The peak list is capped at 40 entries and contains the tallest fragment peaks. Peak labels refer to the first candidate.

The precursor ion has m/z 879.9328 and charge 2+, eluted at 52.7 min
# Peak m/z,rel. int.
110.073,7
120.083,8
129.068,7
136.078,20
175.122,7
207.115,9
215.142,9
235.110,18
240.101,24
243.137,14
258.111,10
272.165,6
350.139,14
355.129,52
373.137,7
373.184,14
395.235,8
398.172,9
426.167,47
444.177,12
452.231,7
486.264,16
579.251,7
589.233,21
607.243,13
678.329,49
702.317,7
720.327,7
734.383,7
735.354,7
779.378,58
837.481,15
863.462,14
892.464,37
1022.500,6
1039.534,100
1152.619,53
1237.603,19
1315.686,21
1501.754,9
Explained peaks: 175.12 is y1 +R | 452.23 is y3 +YN | 678.33 is y5 +PE | 779.38 is y6 +T | 892.46 is y7 +I | 1039.53 is y8 +F | 1152.62 is y9 +I | 1315.69 is y10 +Y | 1501.75 is y12 +DA | 258.11 is b2 +EQ | 373.14 is b3 +D | 444.18 is b4 +A | 607.24 is b5 +Y | 720.33 is b6 +I | 1022.50 is y8-NH3 | 240.10 is b2-H2O | 355.13 is b3-H2O | 426.17 is b4-H2O | 589.23 is b5-H2O | 702.32 is b6-H2O | 579.25 is a5 | 207.12 is AY-CO internal | 215.14 is IT internal | 235.11 is AY internal | 350.14 is DAY internal | 120.08 is imm(F) | 136.08 is imm(Y)
ID: EQDAYIFITPEYNR 0.99
Calculated monoisotopic mass: 1757.8261 Da
Mass error: +14.2 ppm
Backbone bonds with an ion: 10 of 13
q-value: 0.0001
Species: Carnobacterium maltaromaticum

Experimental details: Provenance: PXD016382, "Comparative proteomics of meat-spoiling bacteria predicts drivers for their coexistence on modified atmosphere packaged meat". Recorded for this sample: material: bacterial cells; medium: meat simulation medium; time: exponential growth phase. Protease for the digest: trypsin. Instrument = Q Exactive HF-X; fragmentation = HCD.